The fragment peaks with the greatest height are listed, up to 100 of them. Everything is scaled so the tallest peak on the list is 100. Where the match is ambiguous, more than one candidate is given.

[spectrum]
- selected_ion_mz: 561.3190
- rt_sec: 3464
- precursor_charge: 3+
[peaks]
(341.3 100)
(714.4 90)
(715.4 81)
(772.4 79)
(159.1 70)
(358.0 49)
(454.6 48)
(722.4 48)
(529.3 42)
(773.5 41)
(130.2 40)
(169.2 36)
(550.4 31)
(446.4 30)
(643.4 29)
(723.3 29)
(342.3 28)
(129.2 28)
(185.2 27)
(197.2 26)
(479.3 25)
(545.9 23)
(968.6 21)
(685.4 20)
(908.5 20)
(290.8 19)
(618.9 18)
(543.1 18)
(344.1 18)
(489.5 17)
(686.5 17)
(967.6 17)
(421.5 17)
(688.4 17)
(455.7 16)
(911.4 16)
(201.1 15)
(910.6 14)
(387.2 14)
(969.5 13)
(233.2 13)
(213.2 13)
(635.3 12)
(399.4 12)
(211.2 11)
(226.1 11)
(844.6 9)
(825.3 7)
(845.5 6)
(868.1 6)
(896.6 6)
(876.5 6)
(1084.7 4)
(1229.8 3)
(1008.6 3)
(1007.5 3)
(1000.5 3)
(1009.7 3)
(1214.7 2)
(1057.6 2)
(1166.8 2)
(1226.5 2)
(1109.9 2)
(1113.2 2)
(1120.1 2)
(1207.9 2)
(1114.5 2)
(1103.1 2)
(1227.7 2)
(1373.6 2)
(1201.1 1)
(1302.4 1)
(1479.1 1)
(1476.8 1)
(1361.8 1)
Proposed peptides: {"RALSTWGPVPYLPPK": "highly likely"}
Matched intensity: 41%; Bond coverage: 4 of 14; Order not fixed by the main ion series: R1-T5, P8-V9, P10-K15
Assignments: 341.3 = y3+ or b3+ | 714.4 = y6+ | 772.4 = b7+ | 159.1 = imm. W | 358.0 = y6++ or b6++ | 529.3 = b5+ | 773.5 = b7+ 13C | 129.2 = a1+ or y1-H2O+ | 968.6 = b9+ | 618.9 = y11-H2O++ | 967.6 = y9+ | 910.6 = y8+ | 969.5 = b9+ 13C | 211.2 = b2-NH3+ | 226.1 = y2-H2O+

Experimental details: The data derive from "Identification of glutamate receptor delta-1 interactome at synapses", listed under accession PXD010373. Sample origin: Mus musculus. Sample conditions: strain: Swiss; material: brain synaptic membrane fraction; time: postnatal day 15; extract: immunoprecipitation, on-bead tryptic digest. Proteins were subjected to digestion with trypsin. Fragmentation by HCD; spectra measured on Orbitrap Fusion Lumos. Fragment tolerance: 0.5 m/z.